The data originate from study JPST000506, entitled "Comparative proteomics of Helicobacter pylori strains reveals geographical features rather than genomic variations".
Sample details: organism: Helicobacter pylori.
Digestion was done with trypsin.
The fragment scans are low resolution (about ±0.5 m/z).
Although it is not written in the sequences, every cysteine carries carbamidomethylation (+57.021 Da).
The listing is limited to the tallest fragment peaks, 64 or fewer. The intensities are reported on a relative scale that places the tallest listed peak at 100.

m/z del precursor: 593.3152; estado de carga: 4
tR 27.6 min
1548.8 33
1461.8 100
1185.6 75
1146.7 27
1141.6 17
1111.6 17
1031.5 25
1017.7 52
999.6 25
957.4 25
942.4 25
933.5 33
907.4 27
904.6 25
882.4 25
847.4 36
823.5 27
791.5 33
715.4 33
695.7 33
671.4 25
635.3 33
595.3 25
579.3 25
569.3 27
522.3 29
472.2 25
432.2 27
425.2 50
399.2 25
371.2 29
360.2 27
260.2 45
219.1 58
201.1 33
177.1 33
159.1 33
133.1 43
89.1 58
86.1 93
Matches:
1. LGYYLFNAQSSALFILHTALK (90%)
PTMs: none | Molecular formula: C114H172N26O29 | Error: -19.7 ppm | Explained intensity: 19% | Backbone bonds with an ion: 4 of 20 | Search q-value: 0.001 | Organism: Helicobacter pylori | Precursor neutral mass: 2369.232 Da | Order taken from the database: L1-S10, S11-L16, T18-A19, L20-K21
Labelled peaks:
m/z 260.2: y2
m/z 432.2: y4
m/z 569.3: y5
m/z 579.3: b10(2+)
m/z 472.2: y8(2+) or b8(2+)
m/z 942.4: b8 or y8
m/z 86.1: imm(L/I)